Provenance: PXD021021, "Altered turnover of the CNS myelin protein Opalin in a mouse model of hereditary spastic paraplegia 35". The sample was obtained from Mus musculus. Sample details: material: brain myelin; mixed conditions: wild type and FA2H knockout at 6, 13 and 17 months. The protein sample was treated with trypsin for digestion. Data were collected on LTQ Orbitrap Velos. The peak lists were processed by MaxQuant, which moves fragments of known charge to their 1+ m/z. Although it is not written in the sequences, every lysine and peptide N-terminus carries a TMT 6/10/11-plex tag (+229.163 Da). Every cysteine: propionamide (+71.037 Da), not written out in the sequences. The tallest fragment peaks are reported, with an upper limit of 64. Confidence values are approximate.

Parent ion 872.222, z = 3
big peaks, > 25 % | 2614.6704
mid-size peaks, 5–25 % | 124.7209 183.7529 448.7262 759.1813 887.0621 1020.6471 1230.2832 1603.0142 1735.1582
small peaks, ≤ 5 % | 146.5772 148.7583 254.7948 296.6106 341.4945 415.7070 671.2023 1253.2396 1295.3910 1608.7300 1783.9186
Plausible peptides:
#1 SLVTVLGIPQKPIITGYK (confidence 60%)
Marked peaks:
y12 2+	887.06
y7	1020.65
y10	1603.01